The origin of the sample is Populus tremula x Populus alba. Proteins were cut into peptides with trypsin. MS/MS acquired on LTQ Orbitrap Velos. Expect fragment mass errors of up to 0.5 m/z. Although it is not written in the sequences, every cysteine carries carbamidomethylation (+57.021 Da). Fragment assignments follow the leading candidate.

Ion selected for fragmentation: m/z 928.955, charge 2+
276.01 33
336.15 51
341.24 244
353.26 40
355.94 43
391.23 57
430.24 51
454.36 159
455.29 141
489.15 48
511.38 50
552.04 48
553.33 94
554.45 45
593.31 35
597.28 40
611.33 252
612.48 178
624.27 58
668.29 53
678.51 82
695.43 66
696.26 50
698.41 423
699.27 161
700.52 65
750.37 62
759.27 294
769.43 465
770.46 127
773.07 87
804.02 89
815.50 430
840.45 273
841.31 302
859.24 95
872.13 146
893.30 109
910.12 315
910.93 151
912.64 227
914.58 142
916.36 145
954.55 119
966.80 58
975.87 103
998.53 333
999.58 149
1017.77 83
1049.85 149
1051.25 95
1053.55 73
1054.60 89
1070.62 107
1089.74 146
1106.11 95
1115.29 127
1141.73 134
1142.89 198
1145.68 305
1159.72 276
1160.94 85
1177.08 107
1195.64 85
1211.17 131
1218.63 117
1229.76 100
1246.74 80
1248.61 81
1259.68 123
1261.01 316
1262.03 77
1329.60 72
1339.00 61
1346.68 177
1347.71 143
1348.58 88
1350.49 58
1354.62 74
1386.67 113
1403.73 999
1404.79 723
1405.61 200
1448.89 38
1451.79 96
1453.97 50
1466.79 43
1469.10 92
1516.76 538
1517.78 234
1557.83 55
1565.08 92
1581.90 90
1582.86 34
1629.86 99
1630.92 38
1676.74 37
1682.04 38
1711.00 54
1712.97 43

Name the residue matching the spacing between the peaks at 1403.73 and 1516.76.
The gap comes to 113.03. The residue that fits is leucine or isoleucine (L/I), residue mass 113.08.

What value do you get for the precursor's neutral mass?
(m/z − 1.00728) × 2 = 1855.895 Da.

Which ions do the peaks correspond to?
- 391.23: y3
- 611.33: y5
- 698.41: y6
- 769.43: y7
- 840.45: y8
- 998.53: y10
- 1145.68: y11
- 1259.68: y12
- 1346.68: y13
- 1403.73: y14
- 1516.76: y15
- 1629.86: y16
- 815.50: y16^2
- 872.13: y17^2
- 341.24: b3
- 454.36: b4
- 511.38: b5
- 1017.77: b10
- 1159.72: b12
- 1246.74: b13
- 1466.79: b15
- 1581.90: b16
- 1711.00: b17
- 593.31: y5-H2O
- 1329.60: y13-NH3
- 1386.67: y14-NH3
- 695.43: b7-NH3
- 912.64: b9-H2O
- 1070.62: b11-H2O
- 1141.73: b12-H2O
- 1229.76: b13-NH3
- 1448.89: b15-H2O
- 699.27: y6 isotope
- 770.46: y7 isotope
- 1347.71: y13 isotope
- 1404.79: y14 isotope
- 1517.78: y15 isotope
- 1582.86: b16 isotope
- 1630.92: y16 isotope

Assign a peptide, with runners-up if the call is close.
- NLLIGSNFASAASGYDEK [0.99]

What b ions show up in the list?
b3, b4, b5, b10, b12, b13, b15, b16 and b17.

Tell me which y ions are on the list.
y3, y5, y6, y7, y8, y10, y11, y12, y13, y14, y15, y16 and y17.

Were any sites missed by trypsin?
It has none.

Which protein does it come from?
GDSL-motif lipase/hydrolase family protein (POPTR_001G191400, A9PHY7, Populus trichocarpa), residues 103 to 120 (not unique: other genes encoding it, 2).